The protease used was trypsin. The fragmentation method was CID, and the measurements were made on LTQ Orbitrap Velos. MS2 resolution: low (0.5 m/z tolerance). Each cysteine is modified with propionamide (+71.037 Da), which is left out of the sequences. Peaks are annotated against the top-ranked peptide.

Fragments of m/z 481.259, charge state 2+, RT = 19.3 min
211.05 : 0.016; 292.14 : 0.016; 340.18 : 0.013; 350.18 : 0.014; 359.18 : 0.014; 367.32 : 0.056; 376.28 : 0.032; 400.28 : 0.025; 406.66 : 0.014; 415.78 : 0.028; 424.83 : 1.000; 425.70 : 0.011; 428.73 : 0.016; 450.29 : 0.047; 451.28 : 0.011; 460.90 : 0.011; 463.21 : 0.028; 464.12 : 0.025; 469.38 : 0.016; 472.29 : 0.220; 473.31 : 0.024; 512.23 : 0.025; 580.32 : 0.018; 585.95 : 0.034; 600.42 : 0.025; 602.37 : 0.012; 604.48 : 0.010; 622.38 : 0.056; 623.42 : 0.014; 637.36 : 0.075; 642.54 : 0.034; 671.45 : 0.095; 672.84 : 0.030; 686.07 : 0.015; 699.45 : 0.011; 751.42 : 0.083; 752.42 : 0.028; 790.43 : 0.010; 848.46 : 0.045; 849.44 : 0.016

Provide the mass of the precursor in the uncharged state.
960.503 Da, found by subtracting 1.00728 from the m/z and multiplying the difference by 2.

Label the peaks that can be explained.
y3 +KFR: 450.29
y6 +EGD: 751.42
y6^2: 376.28
y7 +P: 848.46
y7^2: 424.83
b5: 512.23
y6-H2O^2: 367.32
y7-H2O^2: 415.78
precursor-H2O^2: 472.29
y3+i: 451.28
y6+i: 752.42
y7+i: 849.44

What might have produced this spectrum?
1. IPEGDKFR 95%

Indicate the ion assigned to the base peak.
Ion: y7^2. m/z: 424.83. Corresponds to the last 7 residues (PEGDKFR), charge 2+.

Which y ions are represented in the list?
y3, y6 and y7.

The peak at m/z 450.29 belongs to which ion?
m/z 450.29 is y3: the last 3 residues (KFR), charge 1+.

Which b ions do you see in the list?
b5.